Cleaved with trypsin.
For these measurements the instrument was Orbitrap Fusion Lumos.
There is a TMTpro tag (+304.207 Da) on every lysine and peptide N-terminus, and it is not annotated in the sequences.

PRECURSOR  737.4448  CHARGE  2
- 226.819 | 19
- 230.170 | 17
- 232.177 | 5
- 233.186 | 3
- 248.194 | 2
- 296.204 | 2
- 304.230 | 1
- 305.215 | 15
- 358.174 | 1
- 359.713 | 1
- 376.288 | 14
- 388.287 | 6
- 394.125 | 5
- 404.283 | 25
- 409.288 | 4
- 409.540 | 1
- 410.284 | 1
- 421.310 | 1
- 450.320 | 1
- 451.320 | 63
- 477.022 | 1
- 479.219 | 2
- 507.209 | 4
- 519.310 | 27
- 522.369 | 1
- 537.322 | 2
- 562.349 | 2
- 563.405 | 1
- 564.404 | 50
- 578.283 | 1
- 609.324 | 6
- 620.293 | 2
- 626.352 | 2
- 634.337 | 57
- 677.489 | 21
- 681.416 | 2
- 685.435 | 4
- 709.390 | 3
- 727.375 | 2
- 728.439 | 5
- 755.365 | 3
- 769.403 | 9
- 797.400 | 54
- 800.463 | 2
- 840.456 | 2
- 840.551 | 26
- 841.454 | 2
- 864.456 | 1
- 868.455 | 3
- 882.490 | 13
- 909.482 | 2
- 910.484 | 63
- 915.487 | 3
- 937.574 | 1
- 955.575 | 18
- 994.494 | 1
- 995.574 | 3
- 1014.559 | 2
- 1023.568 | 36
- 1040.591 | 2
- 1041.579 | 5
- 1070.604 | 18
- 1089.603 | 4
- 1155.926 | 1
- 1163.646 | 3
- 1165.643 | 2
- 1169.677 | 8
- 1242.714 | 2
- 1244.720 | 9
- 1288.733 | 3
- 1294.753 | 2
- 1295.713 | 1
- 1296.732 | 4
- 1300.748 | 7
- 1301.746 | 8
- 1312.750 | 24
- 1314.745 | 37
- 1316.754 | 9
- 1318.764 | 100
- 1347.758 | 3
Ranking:
1) VDDYLLK 0.65
2) VDDYIIK 0.35
Measured neutral mass: 1472.875 Da
Annotation under the best match: y1 at 451.32 | y2 at 564.40 | y3 at 677.49 | y4 at 840.55 | y5 at 955.58 | y6 at 1070.60 | b1 at 404.28 | b2 at 519.31 | b3 at 634.34 | b4 at 797.40 | b5 at 910.48 | b6 at 1023.57 | y5-H2O at 937.57 | a1 at 376.29 | a4 at 769.40 | a5 at 882.49 | a6 at 995.57 | prec-H2O++ at 728.44 | int. DDY at 394.13 | int. DDYL at 507.21 | tag ion at 305.22